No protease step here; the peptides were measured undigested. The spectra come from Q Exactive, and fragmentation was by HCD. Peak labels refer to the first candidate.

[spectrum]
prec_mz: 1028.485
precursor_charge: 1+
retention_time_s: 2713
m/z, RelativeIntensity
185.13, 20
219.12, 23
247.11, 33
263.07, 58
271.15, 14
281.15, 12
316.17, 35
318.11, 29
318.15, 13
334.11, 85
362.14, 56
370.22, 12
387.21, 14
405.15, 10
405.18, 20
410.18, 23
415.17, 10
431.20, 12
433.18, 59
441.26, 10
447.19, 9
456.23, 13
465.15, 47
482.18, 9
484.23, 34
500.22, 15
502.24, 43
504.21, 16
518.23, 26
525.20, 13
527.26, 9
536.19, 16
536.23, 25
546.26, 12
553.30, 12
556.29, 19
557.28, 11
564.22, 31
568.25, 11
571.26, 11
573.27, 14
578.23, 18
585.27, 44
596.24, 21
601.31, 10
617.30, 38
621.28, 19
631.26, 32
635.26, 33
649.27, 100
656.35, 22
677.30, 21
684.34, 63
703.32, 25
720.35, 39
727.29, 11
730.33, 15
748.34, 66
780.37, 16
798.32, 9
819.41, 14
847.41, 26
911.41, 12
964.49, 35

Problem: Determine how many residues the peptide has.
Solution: It has 9 residues.

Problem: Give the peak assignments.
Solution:
mz,ion
649.27,b6
334.11,int. ADM(ox)
748.34,b7
684.34,b7-CH4SO
433.18,int. ADM(ox)V
362.14,int. DM(ox)V
465.15,int. MADM(ox)
585.27,b6-CH4SO
502.24,b5
720.35,a7
964.49,precursor-CH4SO
316.17,b3
484.23,b5-H2O
631.26,b6-H2O
318.11,int. MAD
847.41,b8-CH4SO
410.18,int. M(ox)VY
185.13,b2
621.28,a6
780.37,y7-CH4SO
730.33,b7-H2O
387.21,b4
525.20,int. DM(ox)VY
431.20,int. LMAD
911.41,b8
281.15,y2
527.26,y4

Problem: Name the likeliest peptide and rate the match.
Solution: ALMADM(ox)VYV
Confidence: confident, 99%